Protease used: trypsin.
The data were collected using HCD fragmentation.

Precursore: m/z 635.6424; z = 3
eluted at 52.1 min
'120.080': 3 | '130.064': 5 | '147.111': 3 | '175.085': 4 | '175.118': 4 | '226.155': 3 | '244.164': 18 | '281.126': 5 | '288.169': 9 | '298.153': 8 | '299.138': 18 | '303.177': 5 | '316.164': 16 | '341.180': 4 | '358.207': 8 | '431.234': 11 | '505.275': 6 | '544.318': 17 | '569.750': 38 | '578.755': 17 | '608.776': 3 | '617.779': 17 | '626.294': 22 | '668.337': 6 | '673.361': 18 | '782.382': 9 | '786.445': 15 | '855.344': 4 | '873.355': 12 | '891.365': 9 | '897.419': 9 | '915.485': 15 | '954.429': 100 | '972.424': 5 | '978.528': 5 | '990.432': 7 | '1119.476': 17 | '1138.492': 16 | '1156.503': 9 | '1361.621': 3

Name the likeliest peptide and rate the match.
IMHGYDSSVELELQQR
Confidence: 0.99

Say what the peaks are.
175.12 y(1) +R; 303.18 y(2) +Q; 431.23 y(3) +Q; 544.32 y(4) +L; 673.36 y(5) +E; 786.45 y(6) +L; 915.49 y(7) +E; 891.37 b(8); 990.43 b(9) +V; 1119.48 b(10) +E; 873.36 b(8)-H2O; 972.42 b(9)-H2O